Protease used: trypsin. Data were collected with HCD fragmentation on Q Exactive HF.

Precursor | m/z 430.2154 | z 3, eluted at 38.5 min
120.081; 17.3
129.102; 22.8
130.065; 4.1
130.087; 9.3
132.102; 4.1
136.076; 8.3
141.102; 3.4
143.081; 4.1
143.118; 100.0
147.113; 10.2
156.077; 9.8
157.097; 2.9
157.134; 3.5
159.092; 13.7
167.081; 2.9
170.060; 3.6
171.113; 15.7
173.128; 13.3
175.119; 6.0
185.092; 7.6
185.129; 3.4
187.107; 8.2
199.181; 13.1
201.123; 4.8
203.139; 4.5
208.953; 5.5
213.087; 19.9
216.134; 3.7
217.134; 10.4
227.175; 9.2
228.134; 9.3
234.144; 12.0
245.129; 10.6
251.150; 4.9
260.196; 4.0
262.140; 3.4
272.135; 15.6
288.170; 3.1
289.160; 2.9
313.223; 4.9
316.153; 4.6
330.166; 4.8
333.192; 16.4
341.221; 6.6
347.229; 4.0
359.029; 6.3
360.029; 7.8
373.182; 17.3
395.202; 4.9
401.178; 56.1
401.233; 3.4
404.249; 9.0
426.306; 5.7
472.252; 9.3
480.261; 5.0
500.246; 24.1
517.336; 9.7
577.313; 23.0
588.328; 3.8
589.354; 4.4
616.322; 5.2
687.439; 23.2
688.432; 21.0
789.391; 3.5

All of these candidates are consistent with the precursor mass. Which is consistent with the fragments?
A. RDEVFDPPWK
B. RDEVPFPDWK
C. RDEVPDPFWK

Result: C, RDEVPDPFWK. Compare the matched b and y ions: 7 for A, 7 for B and 10 for C.

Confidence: very strong, 99%
Fragment ions: 147.113 y(1), 333.192 y(2), 480.261 y(3), 577.313 y(4), 289.160 y(4)^2, 789.391 y(6), 395.202 y(6)^2, 272.135 b(2), 401.178 b(3), 500.246 b(4), 129.102 y(1)-H2O, 130.087 y(1)-NH3, 373.182 a(3), 472.252 a(4), 120.081 immonium F, 159.092 immonium W